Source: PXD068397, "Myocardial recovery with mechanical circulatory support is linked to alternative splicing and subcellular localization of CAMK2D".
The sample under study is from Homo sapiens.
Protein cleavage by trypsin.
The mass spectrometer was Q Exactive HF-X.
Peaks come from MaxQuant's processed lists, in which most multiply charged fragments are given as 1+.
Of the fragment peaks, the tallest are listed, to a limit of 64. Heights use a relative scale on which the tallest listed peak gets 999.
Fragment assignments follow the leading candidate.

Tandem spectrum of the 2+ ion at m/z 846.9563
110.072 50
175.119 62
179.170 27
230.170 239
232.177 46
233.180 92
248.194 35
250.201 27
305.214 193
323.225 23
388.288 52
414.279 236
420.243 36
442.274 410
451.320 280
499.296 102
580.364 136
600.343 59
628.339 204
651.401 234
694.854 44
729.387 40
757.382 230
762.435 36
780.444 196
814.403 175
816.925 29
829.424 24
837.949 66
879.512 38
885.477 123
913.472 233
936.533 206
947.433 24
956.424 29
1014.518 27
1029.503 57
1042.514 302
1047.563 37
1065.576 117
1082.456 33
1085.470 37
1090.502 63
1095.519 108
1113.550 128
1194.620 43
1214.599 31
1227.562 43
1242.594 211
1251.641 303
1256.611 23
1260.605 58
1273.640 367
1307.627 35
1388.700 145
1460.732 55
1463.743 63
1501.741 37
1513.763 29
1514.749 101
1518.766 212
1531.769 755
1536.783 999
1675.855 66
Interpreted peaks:
* 451.32 = y1 +K[+304.2071]
* 580.36 = y2 +E
* 651.40 = y3 +A
* 780.44 = y4 +E
* 879.51 = y5 +V
* 936.53 = y6 +G
* 1065.58 = y7 +E
* 1194.62 = y8 +E
* 1251.64 = y9 +G
* 442.27 = b1 +[+304.2071]-H
* 499.30 = b2 +G
* 628.34 = b3 +E
* 757.38 = b4 +E
* 814.40 = b5 +G
* 913.47 = b6 +V
* 1042.51 = b7 +E
* 1113.55 = b8 +A
* 1242.59 = b9 +E
* 762.44 = y4-H2O
* 1047.56 = y7-H2O
* 414.28 = a1
* 600.34 = a3
* 729.39 = a4
* 885.48 = a6
* 1014.52 = a7
* 1214.60 = a9
* 837.95 = parent-H2O^2+
* 110.07 = H immonium
* 305.21 = cleaved tag
Putative peptide: [+304.2071]-HGEEGVEAEK[+304.2071]
ID confidence: near certain
Chemical formula: C60[13C]14H119N15[15N]4O25 | Theoretical neutral mass: 1691.8976 Da | Error: +0.3 ppm | Intensity explained: 52% | Cleavages seen: 9 of 9 | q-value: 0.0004 | Taxon: Homo sapiens | Residues whose order the peaks leave open: none